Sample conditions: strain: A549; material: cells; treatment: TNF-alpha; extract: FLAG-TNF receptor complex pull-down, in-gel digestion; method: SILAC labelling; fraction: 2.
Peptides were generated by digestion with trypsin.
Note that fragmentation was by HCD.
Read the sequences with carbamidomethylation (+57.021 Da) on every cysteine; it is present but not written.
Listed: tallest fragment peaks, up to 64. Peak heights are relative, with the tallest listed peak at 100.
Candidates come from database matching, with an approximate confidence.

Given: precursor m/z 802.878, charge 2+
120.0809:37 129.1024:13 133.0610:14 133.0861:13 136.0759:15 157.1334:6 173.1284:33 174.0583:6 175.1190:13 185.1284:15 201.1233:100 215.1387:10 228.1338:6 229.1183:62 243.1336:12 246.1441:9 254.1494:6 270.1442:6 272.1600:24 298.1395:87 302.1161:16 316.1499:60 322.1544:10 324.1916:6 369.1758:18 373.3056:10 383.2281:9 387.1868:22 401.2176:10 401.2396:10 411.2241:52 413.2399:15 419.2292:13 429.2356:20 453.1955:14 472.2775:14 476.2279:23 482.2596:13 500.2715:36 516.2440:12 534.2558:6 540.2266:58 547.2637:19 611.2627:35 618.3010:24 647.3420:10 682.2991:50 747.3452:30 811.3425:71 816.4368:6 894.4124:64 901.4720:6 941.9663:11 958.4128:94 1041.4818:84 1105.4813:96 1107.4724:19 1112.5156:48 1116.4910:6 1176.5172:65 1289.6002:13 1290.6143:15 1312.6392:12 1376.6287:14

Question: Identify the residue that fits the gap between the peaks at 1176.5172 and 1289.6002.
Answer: Gap 113.0830: leucine or isoleucine (L/I), residue mass 113.0841.

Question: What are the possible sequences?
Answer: DISLAFFEAASMM[Oxidation]R [high] or DISLAFFEAASM[Oxidation]MR [very low]
Positional isomers that this scan does not fully resolve.

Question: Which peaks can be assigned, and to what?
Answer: 120.0809: imm(F); 157.1334: int LA-CO; 175.1190: y1; 185.1284: int LA; 201.1233: a2; 229.1183: b2; 254.1494: int SLA-H2O; 272.1600: int SLA; 298.1395: b3-H2O; 316.1499: b3; 322.1544: y2; 401.2396: a4; 411.2241: b4-H2O; 419.2292: int SLAF; 429.2356: b4; 453.1955: y3; 472.2775: a5; 476.2279: y4-CH4SO; 482.2596: b5-H2O; 500.2715: b5; 540.2266: y4; 547.2637: y5-CH4SO; 611.2627: y5; 618.3010: y6-CH4SO; 647.3420: b6; 682.2991: y6; 747.3452: y7-CH4SO; 811.3425: y7; 894.4124: y8-CH4SO; 958.4128: y8; 1041.4818: y9-CH4SO; 1105.4813: y9; 1112.5156: y10-CH4SO; 1176.5172: y10; 1289.6002: y11; 1290.6143: y11 M+1; 1312.6392: y12-CH4SO; 1376.6287: y12

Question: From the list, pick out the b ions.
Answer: b2, b3, b4, b5 and b6.

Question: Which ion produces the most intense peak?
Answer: The peak at m/z 201.1233 is a2: the first 2 residues (DI), charge 1+, minus CO.

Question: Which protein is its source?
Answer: Tyrosine-protein kinase JAK1 (JAK1, P23458), residues 630 to 643.